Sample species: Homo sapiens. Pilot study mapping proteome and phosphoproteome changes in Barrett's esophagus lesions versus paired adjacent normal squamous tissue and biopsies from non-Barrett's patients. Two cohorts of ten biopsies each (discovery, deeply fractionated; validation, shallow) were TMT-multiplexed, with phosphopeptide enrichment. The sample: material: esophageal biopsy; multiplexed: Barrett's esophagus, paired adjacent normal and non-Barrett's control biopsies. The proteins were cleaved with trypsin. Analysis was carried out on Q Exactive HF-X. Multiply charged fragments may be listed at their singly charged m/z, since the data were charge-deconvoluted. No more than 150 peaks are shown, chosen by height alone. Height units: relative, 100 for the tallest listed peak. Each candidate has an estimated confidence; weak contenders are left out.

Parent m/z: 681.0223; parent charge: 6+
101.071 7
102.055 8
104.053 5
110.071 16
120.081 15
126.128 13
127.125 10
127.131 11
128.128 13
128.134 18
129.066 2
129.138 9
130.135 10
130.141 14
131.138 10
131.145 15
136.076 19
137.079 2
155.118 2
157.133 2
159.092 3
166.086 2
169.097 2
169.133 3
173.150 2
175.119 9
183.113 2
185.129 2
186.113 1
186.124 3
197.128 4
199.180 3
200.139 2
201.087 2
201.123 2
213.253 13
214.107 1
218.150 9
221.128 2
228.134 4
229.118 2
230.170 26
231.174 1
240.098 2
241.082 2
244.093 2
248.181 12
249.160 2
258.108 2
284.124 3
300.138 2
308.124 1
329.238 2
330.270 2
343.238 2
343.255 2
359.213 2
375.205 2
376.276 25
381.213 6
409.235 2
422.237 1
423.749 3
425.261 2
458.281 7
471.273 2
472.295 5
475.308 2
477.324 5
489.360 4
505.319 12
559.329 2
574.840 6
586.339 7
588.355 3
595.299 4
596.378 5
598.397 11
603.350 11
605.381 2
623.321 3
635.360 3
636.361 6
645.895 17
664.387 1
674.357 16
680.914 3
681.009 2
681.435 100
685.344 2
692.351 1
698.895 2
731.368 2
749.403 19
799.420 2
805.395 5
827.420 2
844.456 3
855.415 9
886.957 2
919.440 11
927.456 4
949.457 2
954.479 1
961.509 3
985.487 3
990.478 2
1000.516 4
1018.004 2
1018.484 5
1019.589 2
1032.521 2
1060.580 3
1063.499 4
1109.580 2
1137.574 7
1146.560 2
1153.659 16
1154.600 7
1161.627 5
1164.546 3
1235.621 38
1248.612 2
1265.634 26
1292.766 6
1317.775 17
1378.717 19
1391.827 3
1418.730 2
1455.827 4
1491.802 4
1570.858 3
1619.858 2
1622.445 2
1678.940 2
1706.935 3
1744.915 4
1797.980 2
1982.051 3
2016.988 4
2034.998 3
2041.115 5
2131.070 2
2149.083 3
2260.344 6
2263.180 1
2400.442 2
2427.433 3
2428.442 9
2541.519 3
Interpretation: (tmt)-IDQLEGDHQLIQEALIFDNK(tmt)HTNYTMEHIR via the M+1 peak
Confidence: almost certain
Elemental formula: C174[13C]8H285N47[15N]2O55S; Calculated monoisotopic mass: 4079.0940 Da; Protein match: Alpha-actinin-1 (ACTN1, P12814); Position in protein: 685-714; Residues whose order the peaks leave open: L4-D7, E13-I16, F17-D18, N19-H21, Y24-T25, M26-E27, H28-I29
Ions assigned: tag ion 230.170, b9 1265.634, imm. Y 136.076, b10 1378.717, tag reporter 128.134, imm. H 110.071, tag reporter 131.145, imm. F 120.081, tag reporter 130.141, tag reporter 126.128, tag reporter 128.128, tag reporter 127.131, tag reporter 131.138, tag reporter 127.125, tag reporter 130.135, tag reporter 129.138, y1 175.119, imm. E 102.055, b8 1137.574, imm. Q 101.071, b2 458.281, b3 586.339, b18++ 1154.600, imm. M 104.053, b7 1000.516, b11 1491.802, y8 1063.499, y14-H2O 2016.988, y14 2034.998, y9 1164.546, y14++ 1018.004, y3 425.261, imm. Y iso1 137.079, y7 949.457, a8 1109.580, b1 343.255, b12 1619.858, y15-NH3 2131.070, y5+++ 229.118, b9-NH3 1248.612, y5 685.344, y12++ 886.957, tag ion iso1 231.174